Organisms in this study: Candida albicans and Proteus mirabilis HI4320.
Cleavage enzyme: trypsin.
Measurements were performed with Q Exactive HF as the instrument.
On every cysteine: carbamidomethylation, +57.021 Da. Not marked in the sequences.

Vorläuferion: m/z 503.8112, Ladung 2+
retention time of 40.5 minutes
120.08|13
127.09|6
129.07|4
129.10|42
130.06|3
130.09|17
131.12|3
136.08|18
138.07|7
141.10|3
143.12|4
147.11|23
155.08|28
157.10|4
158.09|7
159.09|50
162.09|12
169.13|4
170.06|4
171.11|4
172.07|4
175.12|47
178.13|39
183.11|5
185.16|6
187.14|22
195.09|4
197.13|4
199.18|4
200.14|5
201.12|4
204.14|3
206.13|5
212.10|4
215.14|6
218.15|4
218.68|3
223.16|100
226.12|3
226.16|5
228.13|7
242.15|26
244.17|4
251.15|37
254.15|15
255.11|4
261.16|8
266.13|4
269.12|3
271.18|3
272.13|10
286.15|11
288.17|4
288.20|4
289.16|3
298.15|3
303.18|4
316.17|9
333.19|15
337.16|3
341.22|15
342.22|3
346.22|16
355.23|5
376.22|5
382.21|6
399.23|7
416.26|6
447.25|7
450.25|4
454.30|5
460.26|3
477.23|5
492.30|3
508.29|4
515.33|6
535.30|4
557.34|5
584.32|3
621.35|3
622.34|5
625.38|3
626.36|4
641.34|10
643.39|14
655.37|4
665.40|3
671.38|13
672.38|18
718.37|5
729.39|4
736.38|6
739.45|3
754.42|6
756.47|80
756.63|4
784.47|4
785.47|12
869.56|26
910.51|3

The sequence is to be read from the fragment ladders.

For the precursor at m/z 503.8112 in charge state 2+, the neutral mass is 1005.608 Da.

y-ion ladder, read starting at the C-terminus, from H2O plus a proton (19.018):
y1 175.12: +156.10 = R
y2 303.18: +128.06 = Q
y3 416.26: +113.08 = L/I
y4 515.33: +99.07 = V
y5 643.39: +128.06 = Q
y6 756.47: +113.08 = L/I
y7 869.56: +113.09 = L/I
Gap from the last y ion to MH+: 137.06 = H

b series, N-terminal end first, starting from the mass of a proton (1.007):
b2 251.15: +250.14 = perhaps H + L/I (order unknown)
b4 492.30: +241.15 = perhaps L/I + Q (order unknown)

matched_peptide = HILQVLQR; calculated_mass = 1005.608 Da. These steps cannot tell L from I.

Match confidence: confident, 99%
Fragment annotation: y(1) 175.12; y(2) 303.18; y(3) 416.26; y(4) 515.33; y(5) 643.39; y(6) 756.47; y(7) 869.56; b(2) 251.15; b(4) 492.30; y(1)-NH3 158.09; y(2)-NH3 286.15; y(3)-NH3 399.23; y(5)-NH3 626.36; y(6)-NH3 739.45; b(3)-H2O 346.22; a(2) 223.16; internal LQV 341.22; internal ILQ 355.23; internal ILQV 454.30